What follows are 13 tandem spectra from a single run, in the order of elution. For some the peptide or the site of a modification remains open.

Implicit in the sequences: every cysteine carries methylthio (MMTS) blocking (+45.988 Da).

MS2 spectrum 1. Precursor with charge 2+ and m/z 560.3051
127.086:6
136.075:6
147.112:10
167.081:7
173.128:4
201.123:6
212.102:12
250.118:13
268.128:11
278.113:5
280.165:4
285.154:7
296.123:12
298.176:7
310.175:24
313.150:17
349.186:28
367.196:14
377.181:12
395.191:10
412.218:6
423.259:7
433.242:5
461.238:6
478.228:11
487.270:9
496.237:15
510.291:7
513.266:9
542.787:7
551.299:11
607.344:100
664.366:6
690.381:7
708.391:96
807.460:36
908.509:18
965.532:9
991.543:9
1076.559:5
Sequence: [+26.0157]-QGTVTPSLYK [0.90]
Precursor error: -1.4 ppm | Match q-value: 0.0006 | Observed mass: 1118.596 Da
Peak labels:
607.344: y5
708.391: y6
807.460: y7
310.175: y2
908.509: y8
313.150: b3
496.237: b5-17
212.102: b2
296.123: b3-17
551.299: p-18^2+
395.191: b4-17
147.112: y1
965.532: y9
513.266: b5
690.381: y6-18
423.259: y3
510.291: y4
298.176: VTP internal
285.154: a3
201.123: TV internal
127.086: a1
136.075: immonium Y
461.238: PSLY internal
412.218: b4
173.128: TV-28 internal
280.165: VTP-18 internal

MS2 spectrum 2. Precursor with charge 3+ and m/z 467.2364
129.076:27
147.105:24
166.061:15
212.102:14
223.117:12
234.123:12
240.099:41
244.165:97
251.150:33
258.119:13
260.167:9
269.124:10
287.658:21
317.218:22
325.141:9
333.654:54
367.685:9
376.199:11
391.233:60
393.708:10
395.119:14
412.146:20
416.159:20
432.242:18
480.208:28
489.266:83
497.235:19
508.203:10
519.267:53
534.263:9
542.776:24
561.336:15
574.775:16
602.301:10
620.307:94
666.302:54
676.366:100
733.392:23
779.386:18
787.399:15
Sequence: IHPGNM[+15.9949]LMGN[+0.9840]GLK at M+1 [0.45]
Observed mass: 1398.687 Da (M+1 peak)
Peak labels:
620.307: y6
489.266: y5
666.302: b6
333.654: b6^2+
519.267: b5
251.150: b2
542.776: y11-64^2+
733.392: y7
317.218: y3
416.159: PGNM[+15.9949] internal
779.386: b7
432.242: y4
574.775: y11^2+
269.124: PGN internal
602.301: b6-64
325.141: b6-17^2+

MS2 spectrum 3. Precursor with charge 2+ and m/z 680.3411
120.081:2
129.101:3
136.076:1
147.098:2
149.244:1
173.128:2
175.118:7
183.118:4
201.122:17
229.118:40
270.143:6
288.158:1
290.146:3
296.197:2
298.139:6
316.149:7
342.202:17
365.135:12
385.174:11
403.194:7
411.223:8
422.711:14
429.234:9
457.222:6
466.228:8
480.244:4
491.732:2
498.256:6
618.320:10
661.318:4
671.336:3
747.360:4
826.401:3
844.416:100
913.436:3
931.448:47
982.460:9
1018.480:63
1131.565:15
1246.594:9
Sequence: LDLSSPQ[+0.9840]TNLDR [0.95]
Precursor error: -0.1 ppm | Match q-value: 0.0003 | Observed mass: 1358.668 Da
Peak labels:
844.416: y7
1018.480: y9
931.448: y8
229.118: b2
342.202: b3
201.122: a2
1131.565: y10
422.711: y7^2+
618.320: y5
1246.594: y11
429.234: b4
466.228: y8^2+
411.223: b4-18
316.149: DLS internal
175.118: y1
498.256: b5-18
457.222: y8-18^2+
298.139: DLS-18 internal
747.360: y6
671.336: p-18^2+
290.146: y2
913.436: y8-18
826.401: y7-18

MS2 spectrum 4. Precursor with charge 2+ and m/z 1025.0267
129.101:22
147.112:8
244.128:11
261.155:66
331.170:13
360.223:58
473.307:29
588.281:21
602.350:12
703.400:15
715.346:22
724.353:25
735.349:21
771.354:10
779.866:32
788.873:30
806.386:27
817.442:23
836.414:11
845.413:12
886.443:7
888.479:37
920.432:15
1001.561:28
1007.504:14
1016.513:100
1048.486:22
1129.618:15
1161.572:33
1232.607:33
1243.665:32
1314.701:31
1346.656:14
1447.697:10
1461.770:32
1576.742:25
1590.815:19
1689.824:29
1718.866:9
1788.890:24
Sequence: KMAQEFANQLANTEIVNK [0.99]
Precursor error: +1.4 ppm | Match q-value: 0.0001 | From protein: Uncharacterized protein (PSON_ATCC_30995.1.T0880154, A0A8S1PVU4) | Observed mass: 2048.039 Da
Peak labels:
1016.513: p-17^2+
261.155: y2
360.223: y3
888.479: y8
1232.607: b11
1161.572: b10
1461.770: y13
779.866: b14-18^2+
1243.665: y11
1314.701: y12
788.873: b14^2+
1689.824: b15
473.307: y4
1001.561: y9
806.386: b7
1576.742: b14
724.353: b13^2+
1788.890: b16
817.442: y7
1048.486: b9
129.101: y1-18
715.346: b13-18^2+
735.349: b6
588.281: b5
1590.815: y14
703.400: y6
1129.618: y10
920.432: b8
1346.656: b12
602.350: y5
845.413: b15^2+
244.128: y2-17
836.414: b15-18^2+
1447.697: b13
1718.866: y15
147.112: y1
886.443: b16-17^2+

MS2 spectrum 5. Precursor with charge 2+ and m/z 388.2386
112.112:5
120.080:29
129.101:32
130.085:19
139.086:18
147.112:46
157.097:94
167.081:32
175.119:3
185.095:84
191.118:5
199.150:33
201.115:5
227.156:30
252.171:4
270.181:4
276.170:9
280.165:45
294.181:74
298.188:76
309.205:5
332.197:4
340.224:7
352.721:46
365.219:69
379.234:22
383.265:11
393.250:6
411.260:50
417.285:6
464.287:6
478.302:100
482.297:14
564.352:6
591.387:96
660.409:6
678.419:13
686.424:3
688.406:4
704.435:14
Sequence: [+26.0157]-ASLLAFK [0.85]
Precursor error: -1.7 ppm | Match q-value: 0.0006 | Observed mass: 774.463 Da
Peak labels:
478.302: y4
591.387: y5
157.097: a2
294.181: y2
365.219: y3
411.260: b4
147.112: y1
280.165: b3-18
129.101: y1-18
167.081: b2-18
120.080: immonium F
379.234: p-18^2+
130.085: y1-17
482.297: b5
678.419: y6
383.265: a4
276.170: y2-18
393.250: b4-18
660.409: y6-18
464.287: b5-18
332.197: LAF internal
270.181: a3

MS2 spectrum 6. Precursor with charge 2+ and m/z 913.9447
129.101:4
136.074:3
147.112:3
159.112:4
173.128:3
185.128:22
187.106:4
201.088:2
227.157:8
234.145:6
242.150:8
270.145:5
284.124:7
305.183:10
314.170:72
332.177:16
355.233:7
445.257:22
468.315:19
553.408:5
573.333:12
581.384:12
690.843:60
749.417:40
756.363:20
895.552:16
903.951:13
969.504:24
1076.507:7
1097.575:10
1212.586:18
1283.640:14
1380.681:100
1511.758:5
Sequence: LAEMPADQGYPAYLASK at M+2 [0.99]
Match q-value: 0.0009 | Observed mass: 1825.875 Da (M+2 peak)
Peak labels:
1380.681: y13
314.170: b3
690.843: y13^2+
749.417: y7
969.504: y9
185.128: b2
756.363: y14^2+
1212.586: y11
1283.640: y12
903.951: p-18^2+
305.183: y3
1097.575: y10
284.124: PAD internal
234.145: y2
129.101: y1-18
147.112: y1
136.074: immonium Y
201.088: AE internal

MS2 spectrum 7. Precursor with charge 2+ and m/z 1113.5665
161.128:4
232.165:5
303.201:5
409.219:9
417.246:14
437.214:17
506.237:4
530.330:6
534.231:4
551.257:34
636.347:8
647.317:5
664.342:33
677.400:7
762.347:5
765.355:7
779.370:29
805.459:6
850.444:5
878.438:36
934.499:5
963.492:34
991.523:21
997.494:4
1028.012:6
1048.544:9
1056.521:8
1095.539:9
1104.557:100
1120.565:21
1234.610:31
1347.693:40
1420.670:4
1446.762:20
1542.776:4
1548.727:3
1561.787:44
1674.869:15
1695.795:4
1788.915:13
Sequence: IISGTFANGKMNGEM[+15.9949]EVLIGK at M+1 [0.30]
Observed mass: 2225.118 Da (M+1 peak)
Peak labels:
1104.557: p-17^2+
1234.610: b12
1120.565: b11
991.523: y9
1056.521: y20^2+
805.459: y7
934.499: y8
1420.670: b14

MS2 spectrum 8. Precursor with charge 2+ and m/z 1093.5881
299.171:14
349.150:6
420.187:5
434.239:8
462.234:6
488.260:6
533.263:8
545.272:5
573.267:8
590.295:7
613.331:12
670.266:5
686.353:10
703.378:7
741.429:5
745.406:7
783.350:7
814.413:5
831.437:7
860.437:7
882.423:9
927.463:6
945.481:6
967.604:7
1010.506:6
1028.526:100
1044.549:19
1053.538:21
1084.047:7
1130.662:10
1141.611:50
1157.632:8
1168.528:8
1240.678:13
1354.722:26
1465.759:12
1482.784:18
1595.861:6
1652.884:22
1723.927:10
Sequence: LANYAGLQNVLPADEQELVK at M+1 [0.90]
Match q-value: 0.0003 | Observed mass: 2185.162 Da (M+1 peak)
Peak labels:
1028.526: y9
1141.611: y10
1354.722: y12
1652.884: y15
1044.549: b10
1482.784: y13
299.171: b3
1240.678: y11
1465.759: y13-17
686.353: b7-17
1723.927: y16
1157.632: b11
573.267: b6-17
434.239: a4
703.378: b7
860.437: y7
590.295: b6
745.406: y6
831.437: b8
1595.861: y14
462.234: b4
349.150: ANY internal
945.481: b9
927.463: b9-18
420.187: ANYA internal
670.266: PADEQE internal
814.413: b8-17

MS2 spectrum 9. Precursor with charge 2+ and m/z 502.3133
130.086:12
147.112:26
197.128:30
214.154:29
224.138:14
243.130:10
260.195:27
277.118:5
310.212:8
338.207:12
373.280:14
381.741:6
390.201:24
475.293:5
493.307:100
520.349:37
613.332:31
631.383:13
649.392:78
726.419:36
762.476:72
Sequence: QLIEFLIK [0.99]
Precursor error: +0.7 ppm | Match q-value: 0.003 | Observed mass: 1002.612 Da
Peak labels:
493.307: p-18^2+
649.392: y5
762.476: y6
520.349: y4
726.419: b6-18
613.332: b5-18
214.154: a2
260.195: y2
147.112: y1
390.201: IEF internal
224.138: b2-18
373.280: y3
631.383: y5-18
338.207: b3-17
130.086: y1-17
381.741: y6^2+
277.118: EF internal

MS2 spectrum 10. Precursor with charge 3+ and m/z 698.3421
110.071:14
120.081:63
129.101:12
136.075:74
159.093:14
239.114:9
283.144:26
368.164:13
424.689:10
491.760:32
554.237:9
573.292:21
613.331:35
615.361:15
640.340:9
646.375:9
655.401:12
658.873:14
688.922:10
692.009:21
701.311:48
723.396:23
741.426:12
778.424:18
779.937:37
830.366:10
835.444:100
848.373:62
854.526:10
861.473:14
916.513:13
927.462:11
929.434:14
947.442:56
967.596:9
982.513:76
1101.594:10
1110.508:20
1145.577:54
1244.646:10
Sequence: HTEWFFVYFGYSRPQK at M+1 [0.99]
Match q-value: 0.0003 | Observed mass: 2092.004 Da (M+1 peak)
Peak labels:
835.444: y7
982.513: y8
136.075: immonium Y
120.081: immonium F
848.373: b6
947.442: b7
1145.577: y9
701.311: b5
491.760: y8^2+
692.009: p-18^3+
573.292: y9^2+
1110.508: b8
778.424: y6
615.361: y5
110.071: immonium H
159.093: immonium W
929.434: b7-18
368.164: YFG internal
927.462: y14^2+
1244.646: y10
424.689: b6^2+
830.366: b6-18
239.114: b2
554.237: b4

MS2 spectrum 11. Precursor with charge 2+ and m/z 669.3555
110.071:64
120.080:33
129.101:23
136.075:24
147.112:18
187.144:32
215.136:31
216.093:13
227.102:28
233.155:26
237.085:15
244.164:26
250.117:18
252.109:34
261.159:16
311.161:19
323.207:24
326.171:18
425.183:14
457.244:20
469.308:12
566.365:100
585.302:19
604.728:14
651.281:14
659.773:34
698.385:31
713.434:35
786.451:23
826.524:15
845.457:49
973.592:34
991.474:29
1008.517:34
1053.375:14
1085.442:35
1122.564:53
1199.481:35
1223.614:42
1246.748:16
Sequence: ITNYFIQYFK at M+1 [0.90]
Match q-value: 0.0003 | Observed mass: 1336.696 Da (M+1 peak)
Peak labels:
1122.564: y8
845.457: y6
1223.614: y9
1008.517: y7
120.080: immonium F
187.144: a2
215.136: b2
698.385: y5
136.075: immonium Y
129.101: y1-18
457.244: y3
585.302: y4
147.112: y1
425.183: NYF internal

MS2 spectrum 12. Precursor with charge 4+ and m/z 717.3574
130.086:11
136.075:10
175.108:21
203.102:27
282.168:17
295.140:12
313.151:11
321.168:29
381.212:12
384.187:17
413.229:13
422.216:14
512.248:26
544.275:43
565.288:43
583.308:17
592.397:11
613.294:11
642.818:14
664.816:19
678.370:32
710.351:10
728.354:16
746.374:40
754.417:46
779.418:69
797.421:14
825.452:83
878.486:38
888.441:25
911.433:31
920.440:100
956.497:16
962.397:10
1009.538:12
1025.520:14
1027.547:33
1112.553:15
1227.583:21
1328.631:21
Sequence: TTPPSVYPLAPGSAAQTN[+0.9840]SM[+15.9949]VTLGCLVK [0.90]
Precursor error: +1.5 ppm | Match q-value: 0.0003 | Observed mass: 2865.400 Da
Peak labels:
920.440: y18^2+
779.418: y7
544.275: PPSVY internal
565.288: y5
746.374: b7
878.486: y8
1027.547: b10
678.370: y6
911.433: y18-18^2+
203.102: b2
512.248: PGSAAQ internal
888.441: y18-64^2+
1328.631: y12
1227.583: y11
175.108: a2
664.816: y12^2+
583.308: b6
384.187: PGSAA internal
728.354: b7-18
1112.553: y10
1025.520: y9
381.212: y7-18^2+
1009.538: b10-18
130.086: y1-17
313.151: APGS internal
136.075: immonium Y

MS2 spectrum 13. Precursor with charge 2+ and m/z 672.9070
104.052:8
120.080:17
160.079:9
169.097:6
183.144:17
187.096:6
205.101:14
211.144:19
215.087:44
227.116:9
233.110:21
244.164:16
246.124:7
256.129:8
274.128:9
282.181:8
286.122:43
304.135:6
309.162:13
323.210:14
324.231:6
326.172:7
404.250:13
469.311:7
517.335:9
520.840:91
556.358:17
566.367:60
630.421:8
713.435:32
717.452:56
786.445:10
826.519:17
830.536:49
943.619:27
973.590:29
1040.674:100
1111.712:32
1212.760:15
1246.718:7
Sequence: MTAPLISLLSLGK at M+1 [0.99]
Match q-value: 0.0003 | Observed mass: 1343.799 Da (M+1 peak)
Peak labels:
1040.674: y10
520.840: y10^2+
717.452: y7
830.536: y8
215.087: b2-18
286.122: b3-18
1111.712: y11
943.619: y9
211.144: PL internal
556.358: y11^2+
1212.760: y12
205.101: a2
404.250: y4
517.335: y5
282.181: APL internal
104.052: immonium M
630.421: y6
324.231: PLI internal
304.135: b3
169.097: AP internal

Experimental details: The proteins were cleaved with trypsin. The instrument in this experiment was LTQ Orbitrap Elite.